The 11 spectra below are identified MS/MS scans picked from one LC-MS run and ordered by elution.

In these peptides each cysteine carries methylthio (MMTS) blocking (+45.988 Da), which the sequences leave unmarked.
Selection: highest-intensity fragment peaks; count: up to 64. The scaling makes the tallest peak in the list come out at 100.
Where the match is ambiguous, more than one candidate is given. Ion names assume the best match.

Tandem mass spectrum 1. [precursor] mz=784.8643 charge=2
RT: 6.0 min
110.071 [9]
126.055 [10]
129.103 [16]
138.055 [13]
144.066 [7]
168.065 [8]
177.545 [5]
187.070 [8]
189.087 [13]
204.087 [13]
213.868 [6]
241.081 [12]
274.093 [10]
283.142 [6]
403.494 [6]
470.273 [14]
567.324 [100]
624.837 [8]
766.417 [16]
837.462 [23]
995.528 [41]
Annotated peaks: 470.273 -> y4, 567.324 -> y5 +P, 766.417 -> y7 +AQ, 837.462 -> y8 +A, 995.528 -> y10 +GT, 241.081 -> b2-H2O, 187.070 -> int(EG)
Top hit: EEEGEGTAAQPPPTR
Confidence: 0.90
Error: +1.7 ppm; Explained intensity: 62%; From protein: Serine protease (Prss23, A0AAD8D5U7); Termini: one end was not made by the enzyme

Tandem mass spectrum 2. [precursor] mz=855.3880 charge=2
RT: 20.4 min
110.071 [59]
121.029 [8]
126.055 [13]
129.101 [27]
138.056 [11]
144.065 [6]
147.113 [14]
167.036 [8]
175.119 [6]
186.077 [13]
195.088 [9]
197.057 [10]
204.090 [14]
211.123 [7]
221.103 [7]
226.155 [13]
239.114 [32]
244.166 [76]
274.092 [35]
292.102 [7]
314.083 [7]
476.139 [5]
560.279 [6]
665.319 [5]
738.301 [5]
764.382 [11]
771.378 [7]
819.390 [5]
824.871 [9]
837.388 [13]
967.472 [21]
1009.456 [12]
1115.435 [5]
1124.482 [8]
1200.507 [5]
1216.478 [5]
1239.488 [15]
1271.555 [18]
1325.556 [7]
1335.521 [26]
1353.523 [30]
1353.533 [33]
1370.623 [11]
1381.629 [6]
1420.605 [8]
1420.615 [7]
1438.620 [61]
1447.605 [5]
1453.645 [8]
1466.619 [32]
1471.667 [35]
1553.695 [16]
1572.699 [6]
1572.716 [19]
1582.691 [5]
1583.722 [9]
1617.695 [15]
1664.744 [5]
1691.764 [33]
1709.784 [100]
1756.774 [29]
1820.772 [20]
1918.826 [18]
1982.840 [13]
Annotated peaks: 147.113 -> y1 +K, 244.166 -> y2 +P, 665.319 -> y6, 1009.456 -> y9 +NTE, 1124.482 -> y10 +D, 1271.555 -> y11 +F, 1370.623 -> y12 +V, 1471.667 -> y13 +T, 1572.716 -> y14 +T, 239.114 -> b2 +HT, 1239.488 -> b11, 1353.533 -> b12 +N, 1466.619 -> b13 +I, 129.101 -> y1-H2O, 226.155 -> y2-H2O, 1453.645 -> y13-H2O, 221.103 -> b2-H2O, 1335.521 -> b12-H2O, 1438.620 -> a13, 1709.784 -> p, 110.071 -> imm. H
Top hit: HTTVFDNTEGDNIPK and a sodium ion in place of a proton (+21.982 Da), position not fixed by the fragments
Confidence: 0.90

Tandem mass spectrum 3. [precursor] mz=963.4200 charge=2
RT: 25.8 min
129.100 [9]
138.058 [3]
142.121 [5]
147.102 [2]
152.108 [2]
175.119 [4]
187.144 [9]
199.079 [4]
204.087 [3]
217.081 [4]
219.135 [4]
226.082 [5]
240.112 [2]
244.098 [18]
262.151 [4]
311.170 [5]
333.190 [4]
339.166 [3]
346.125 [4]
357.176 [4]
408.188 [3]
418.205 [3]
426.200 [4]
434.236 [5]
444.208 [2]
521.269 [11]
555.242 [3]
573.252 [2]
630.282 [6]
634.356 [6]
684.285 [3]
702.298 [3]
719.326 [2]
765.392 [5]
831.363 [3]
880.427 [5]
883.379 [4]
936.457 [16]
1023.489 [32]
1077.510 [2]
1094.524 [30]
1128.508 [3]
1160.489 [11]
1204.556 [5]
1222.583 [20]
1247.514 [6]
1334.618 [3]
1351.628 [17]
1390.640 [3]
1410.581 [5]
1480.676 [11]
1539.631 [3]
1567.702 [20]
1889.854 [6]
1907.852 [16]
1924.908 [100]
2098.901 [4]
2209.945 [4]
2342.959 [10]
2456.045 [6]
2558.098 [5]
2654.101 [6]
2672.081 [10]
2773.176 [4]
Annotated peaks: 175.119 -> y1 +R, 262.151 -> y2 +S, 333.190 -> y3 +A, 434.236 -> y4 +T, 521.269 -> y5 +S, 634.356 -> y6 +L, 765.392 -> y7 +M, 936.457 -> y9 +GN, 1023.489 -> y10 +S, 1094.524 -> y11 +A, 357.176 -> b3 +ENI, 444.208 -> b4 +S, 573.252 -> b5 +E, 702.298 -> b6 +E, 226.082 -> b2-H2O, 339.166 -> b3-H2O, 426.200 -> b4-H2O, 555.242 -> b5-H2O, 684.285 -> b6-H2O, 346.125 -> int(SEE)
Top hit: ENISEEQ(deam)ASGNMLSTASR as its M+1 isotope
Confidence: 0.90
Explained intensity: 29%; From protein: Leucine-rich repeat-containing protein 37A3-like (AOXY_G22883, A0AAD8CXW2)

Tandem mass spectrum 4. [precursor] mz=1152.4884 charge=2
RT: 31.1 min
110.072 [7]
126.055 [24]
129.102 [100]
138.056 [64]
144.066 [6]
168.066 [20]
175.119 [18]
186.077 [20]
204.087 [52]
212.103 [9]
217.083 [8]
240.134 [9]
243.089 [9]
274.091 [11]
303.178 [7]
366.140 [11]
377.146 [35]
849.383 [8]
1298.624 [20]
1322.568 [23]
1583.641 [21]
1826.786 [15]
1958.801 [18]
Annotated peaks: 849.383 -> y7, 1322.568 -> y12, 1958.801 -> y17, 217.083 -> b2 +SE, 1583.641 -> b14, 1826.786 -> b16 +KD
Top hit: SEKPNYCIGSEEAEKDSELE as its M+1 isotope
Confidence: 0.90
Explained intensity: 18%; From protein: Latent-transforming growth factor beta-binding protein 1 (EOD39_8006, A0A444U584)

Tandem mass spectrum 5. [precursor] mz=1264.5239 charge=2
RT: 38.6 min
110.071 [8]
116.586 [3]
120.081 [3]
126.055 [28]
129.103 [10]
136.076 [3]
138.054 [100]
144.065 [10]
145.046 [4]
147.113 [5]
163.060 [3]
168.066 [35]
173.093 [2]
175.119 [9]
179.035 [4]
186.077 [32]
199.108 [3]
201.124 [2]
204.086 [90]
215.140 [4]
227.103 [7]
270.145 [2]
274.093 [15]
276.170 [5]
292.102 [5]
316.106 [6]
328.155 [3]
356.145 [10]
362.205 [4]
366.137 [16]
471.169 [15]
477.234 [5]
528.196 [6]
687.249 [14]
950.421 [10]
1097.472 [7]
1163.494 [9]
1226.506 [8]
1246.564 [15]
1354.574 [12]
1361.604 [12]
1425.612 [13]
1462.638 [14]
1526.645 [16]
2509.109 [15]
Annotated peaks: 175.119 -> y1 +R, 276.170 -> y2 +T, 950.421 -> y7, 1097.472 -> y8 +M(ox), 1226.506 -> y9 +E, 1354.574 -> y10 +Q, 1425.612 -> y11 +A, 1526.645 -> y12 +T, 1163.494 -> y19^2, 1361.604 -> y11-CH4SO, 173.093 -> a2, 270.145 -> a3
Top hit: EAPEEDTDLTAQEM(ox)TEEEWTR as its M+2 isotope
Confidence: 0.90
Explained intensity: 18%; From protein: Leucine-rich repeat-containing protein 58 (EOD39_5100, A0A444UFG2)

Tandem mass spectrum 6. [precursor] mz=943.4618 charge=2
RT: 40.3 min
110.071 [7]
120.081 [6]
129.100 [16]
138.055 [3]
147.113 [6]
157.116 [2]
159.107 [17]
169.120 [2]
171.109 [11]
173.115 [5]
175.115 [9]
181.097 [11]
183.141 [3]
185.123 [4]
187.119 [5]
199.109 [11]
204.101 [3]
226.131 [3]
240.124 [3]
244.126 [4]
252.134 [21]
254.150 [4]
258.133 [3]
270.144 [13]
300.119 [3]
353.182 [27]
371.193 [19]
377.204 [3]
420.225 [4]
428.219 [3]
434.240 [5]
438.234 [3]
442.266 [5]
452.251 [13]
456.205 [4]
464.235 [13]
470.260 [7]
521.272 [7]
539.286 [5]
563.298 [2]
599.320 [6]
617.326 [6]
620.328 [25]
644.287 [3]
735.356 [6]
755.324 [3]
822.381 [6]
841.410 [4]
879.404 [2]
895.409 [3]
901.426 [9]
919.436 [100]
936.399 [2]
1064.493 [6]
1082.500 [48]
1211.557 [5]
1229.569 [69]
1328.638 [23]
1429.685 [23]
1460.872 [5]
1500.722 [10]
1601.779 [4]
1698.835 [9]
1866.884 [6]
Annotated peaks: 147.113 -> y1 +K, 377.204 -> y3 +TE, 464.235 -> y4 +S, 563.298 -> y5 +V, 620.328 -> y6 +G, 735.356 -> y7 +D, 822.381 -> y8 +S, 919.436 -> y9 +P, 1082.500 -> y10 +Y, 1229.569 -> y11 +F, 1328.638 -> y12 +V, 1429.685 -> y13 +T, 1500.722 -> y14 +A, 1601.779 -> y15 +T, 1698.835 -> y16 +P, 901.426 -> y9-H2O, 1064.493 -> y10-H2O, 1211.557 -> y11-H2O, 841.410 -> y16-NH3^2, 438.234 -> b5-H2O, 539.286 -> b6-H2O, 181.097 -> int(PT-H2O), 199.109 -> int(PT), 252.134 -> int(PTA-H2O), 270.144 -> int(PTA), 300.119 -> int(PSD), 371.193 -> int(PTAT), 470.260 -> int(PTATV), 617.326 -> int(PTATVF), 120.081 -> imm. F
Top hit: SVPTATVFYPSDGVSTEK as its M+1 isotope
Confidence: 0.99
Explained intensity: 70%

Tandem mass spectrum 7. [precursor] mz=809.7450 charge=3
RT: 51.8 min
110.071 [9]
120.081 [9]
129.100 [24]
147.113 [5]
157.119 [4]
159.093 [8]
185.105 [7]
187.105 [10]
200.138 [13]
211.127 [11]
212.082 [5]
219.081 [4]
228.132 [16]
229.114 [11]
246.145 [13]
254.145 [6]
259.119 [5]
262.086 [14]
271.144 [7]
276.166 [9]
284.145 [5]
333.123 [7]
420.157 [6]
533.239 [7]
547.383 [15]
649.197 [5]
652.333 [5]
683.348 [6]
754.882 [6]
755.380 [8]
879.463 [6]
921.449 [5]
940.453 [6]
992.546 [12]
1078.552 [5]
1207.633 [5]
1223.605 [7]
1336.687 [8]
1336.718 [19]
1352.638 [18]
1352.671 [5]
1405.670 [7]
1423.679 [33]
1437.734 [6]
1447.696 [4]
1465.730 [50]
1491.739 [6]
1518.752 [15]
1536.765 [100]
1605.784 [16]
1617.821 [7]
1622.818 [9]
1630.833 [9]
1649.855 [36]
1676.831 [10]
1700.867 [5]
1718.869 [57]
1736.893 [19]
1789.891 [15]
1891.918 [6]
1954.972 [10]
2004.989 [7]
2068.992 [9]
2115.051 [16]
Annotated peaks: 246.145 -> y2 +NL, 992.546 -> b9, 1207.633 -> b11 +SQ, 1336.687 -> b12 +E, 1465.730 -> b13 +E, 1536.765 -> b14 +A, 1649.855 -> b15 +L, 1736.893 -> b16 +S, 1954.972 -> b18 +AM(ox), 2068.992 -> b19 +N, 229.114 -> y2-NH3, 1447.696 -> b13-H2O, 1518.752 -> b14-H2O, 1718.869 -> b16-H2O, 1789.891 -> b17-H2O, 2004.989 -> b19-CH4SO, 1437.734 -> a13, 219.081 -> int(AM(ox)), 262.086 -> int(M(ox)N), 333.123 -> int(AM(ox)N), 420.157 -> int(SAM(ox)N), 683.348 -> int(PSVQDR)
Top hit: LPSVQDRPVSQEEALSAM(ox)NLNL
Confidence: 0.90
Error: +0.8 ppm; Explained intensity: 51%; Termini: one end was not made by the enzyme

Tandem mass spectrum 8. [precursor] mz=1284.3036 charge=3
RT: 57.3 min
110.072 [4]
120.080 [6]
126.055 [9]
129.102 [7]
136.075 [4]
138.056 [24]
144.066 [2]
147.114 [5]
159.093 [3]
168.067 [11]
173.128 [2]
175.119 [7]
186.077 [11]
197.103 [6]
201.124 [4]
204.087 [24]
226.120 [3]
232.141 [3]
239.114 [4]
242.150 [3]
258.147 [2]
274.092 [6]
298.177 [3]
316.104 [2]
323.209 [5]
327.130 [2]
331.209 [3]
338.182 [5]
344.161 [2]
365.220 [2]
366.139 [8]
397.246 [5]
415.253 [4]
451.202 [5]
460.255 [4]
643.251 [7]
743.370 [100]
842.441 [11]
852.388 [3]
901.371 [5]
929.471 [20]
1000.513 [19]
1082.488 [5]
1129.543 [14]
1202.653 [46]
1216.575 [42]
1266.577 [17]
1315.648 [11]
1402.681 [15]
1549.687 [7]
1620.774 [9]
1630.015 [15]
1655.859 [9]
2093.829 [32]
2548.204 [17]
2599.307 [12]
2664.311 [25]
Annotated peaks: 175.119 -> y1 +R, 232.141 -> y2 +G, 331.209 -> y3 +V, 460.255 -> y4 +E, 743.370 -> y7 +PGE, 842.441 -> y8 +V, 929.471 -> y9 +S, 1000.513 -> y10 +A, 1129.543 -> y11 +E, 1216.575 -> y12 +S, 1315.648 -> y13 +V, 1402.681 -> y14 +S, 1620.774 -> y16 +AM(ox), 2664.311 -> y25, 201.124 -> b2 +VT, 415.253 -> b4 +IT, 1655.859 -> b15, 397.246 -> b4-H2O, 173.128 -> a2, 226.120 -> int(PQ), 258.147 -> int(ASV), 323.209 -> int(PPK), 327.130 -> int(DNP), 120.080 -> imm. F, 136.075 -> imm. Y
Top hit: VTITLTDVNDNPPKFPQSVYAM(ox)SVSEASVPGEEVGR as its M+1 isotope
Confidence: 0.95
Explained intensity: 51%

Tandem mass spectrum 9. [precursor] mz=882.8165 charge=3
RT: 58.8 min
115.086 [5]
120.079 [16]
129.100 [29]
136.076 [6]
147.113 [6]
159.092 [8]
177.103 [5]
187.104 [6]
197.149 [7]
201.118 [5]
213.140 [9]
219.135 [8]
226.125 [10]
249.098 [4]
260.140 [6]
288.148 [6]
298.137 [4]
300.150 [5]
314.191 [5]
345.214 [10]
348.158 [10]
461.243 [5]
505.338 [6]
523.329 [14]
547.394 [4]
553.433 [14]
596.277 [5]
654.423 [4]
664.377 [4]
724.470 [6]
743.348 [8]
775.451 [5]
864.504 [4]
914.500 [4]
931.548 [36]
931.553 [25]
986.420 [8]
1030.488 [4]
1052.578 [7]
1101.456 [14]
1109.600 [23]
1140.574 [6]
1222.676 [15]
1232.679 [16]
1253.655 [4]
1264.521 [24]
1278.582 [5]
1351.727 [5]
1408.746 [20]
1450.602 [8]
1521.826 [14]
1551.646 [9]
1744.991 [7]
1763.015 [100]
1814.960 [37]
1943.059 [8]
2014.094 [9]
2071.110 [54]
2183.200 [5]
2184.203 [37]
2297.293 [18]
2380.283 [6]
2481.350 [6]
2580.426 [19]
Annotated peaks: 931.548 -> y8, 1232.679 -> y11 +VSD, 1814.960 -> y16, 1943.059 -> y17 +K, 2014.094 -> y18 +A, 2071.110 -> y19 +G, 2184.203 -> y20 +I, 2297.293 -> y21 +I, 1222.676 -> y22^2 +M(ox), 348.158 -> b3 +VTM(ox), 461.243 -> b4 +I, 314.191 -> y2-NH3, 136.076 -> imm. Y, 159.092 -> imm. W
Top hit: VTM(ox)IIGAKPWLADVSDPLYVAGRR as its M+2 isotope
Confidence: 0.90
Explained intensity: 33%

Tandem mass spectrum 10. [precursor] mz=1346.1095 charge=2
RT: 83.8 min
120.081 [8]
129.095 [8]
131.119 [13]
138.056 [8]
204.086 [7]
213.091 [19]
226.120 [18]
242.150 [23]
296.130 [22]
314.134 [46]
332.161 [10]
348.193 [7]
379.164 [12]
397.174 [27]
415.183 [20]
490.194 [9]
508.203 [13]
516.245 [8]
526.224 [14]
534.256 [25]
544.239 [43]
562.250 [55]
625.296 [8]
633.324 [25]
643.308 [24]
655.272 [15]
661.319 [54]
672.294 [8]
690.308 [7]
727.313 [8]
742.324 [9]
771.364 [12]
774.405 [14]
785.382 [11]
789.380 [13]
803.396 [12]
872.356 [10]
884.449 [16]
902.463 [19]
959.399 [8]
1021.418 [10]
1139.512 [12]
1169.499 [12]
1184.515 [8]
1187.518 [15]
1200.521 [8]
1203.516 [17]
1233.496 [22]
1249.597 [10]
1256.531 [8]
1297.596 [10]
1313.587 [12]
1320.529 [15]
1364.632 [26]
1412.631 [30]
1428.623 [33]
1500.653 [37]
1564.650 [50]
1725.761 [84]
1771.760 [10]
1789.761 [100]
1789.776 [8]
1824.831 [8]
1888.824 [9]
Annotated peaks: 727.313 -> y6, 1021.418 -> y8 +M(ox)F, 1233.496 -> y10 +PD, 1320.529 -> y11 +S, 1564.650 -> y13 +PF, 1789.761 -> y15 +PQ, 1888.824 -> y16 +V, 242.150 -> b2 +IQ, 803.396 -> b7, 902.463 -> b8 +V, 1169.499 -> y10-CH4SO, 1256.531 -> y11-CH4SO, 1500.653 -> y13-CH4SO, 1725.761 -> y15-CH4SO, 1771.760 -> y15-H2O, 1824.831 -> y16-CH4SO, 785.382 -> b7-H2O, 884.449 -> b8-H2O, 314.134 -> int(PDT), 332.161 -> int(PFS), 348.193 -> int(TFV), 415.183 -> int(PDTT), 544.239 -> int(PFSPD), 562.250 -> int(PDTTF), 661.319 -> int(PDTTFV), 120.081 -> imm. F
Top hit: IQPDTTFVPQPFSPDM(ox)FHLDPDM
Confidence: 0.90
Error: +0.4 ppm; Explained intensity: 56%; Termini: one end was not made by the enzyme

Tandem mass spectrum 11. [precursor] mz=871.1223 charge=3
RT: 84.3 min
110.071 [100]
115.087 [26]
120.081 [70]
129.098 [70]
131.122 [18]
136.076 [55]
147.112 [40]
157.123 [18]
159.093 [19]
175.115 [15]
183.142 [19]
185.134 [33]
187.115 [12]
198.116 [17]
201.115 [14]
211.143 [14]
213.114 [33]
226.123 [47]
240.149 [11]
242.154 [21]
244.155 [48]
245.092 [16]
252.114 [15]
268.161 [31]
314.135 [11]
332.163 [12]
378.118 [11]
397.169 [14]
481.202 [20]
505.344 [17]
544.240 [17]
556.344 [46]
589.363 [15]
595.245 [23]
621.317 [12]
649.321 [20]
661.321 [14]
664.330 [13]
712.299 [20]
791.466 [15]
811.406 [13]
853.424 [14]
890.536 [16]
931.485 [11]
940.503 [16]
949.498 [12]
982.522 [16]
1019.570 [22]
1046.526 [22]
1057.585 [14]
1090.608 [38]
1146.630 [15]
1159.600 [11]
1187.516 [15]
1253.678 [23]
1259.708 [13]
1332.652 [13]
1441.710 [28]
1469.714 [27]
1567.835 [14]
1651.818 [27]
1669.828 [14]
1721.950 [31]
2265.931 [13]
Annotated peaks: 147.112 -> y1 +K, 556.344 -> y5, 931.485 -> y8 +M(ox)DL, 1046.526 -> y9 +D, 1159.600 -> y10 +L, 791.466 -> b7, 890.536 -> b8 +V, 1019.570 -> b9 +E, 1090.608 -> b10 +A, 1253.678 -> b11 +Y, 982.522 -> y9-CH4SO, 110.071 -> imm. H, 136.076 -> imm. Y, 159.093 -> imm. W
Top hit: VLAWIHAVEAYQALDM(ox)DLPVNVK
Confidence: 0.90
Error: -2.5 ppm; Explained intensity: 29%; Termini: one end was not made by the enzyme

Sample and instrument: Species of origin: Acipenser baerii. Sample conditions: material: seminal plasma; treatment: LH-RH injection. Digested with trypsin. Acquired on Orbitrap Exploris 480.